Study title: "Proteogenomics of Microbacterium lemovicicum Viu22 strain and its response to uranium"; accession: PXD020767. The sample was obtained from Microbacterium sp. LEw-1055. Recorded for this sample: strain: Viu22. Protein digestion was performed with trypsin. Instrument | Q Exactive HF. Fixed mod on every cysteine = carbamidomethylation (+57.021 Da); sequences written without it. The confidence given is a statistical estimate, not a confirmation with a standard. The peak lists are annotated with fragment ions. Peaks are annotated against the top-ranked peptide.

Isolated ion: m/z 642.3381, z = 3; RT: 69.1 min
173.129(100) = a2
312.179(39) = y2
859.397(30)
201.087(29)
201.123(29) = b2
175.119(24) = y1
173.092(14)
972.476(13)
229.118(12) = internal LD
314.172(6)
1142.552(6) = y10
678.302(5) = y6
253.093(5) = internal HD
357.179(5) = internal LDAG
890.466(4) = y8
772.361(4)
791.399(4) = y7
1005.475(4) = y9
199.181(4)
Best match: TVLDAGLLHDVIGGHDHR (prob. 90%)
Precursor error: +0.5 ppm | Matched intensity: 70% | Bonds covered: 8 of 17 | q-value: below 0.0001 | Observed mass: 1923.992 Da | Order not fixed by the main ion series: T1-V2, L3-L8, G13-D16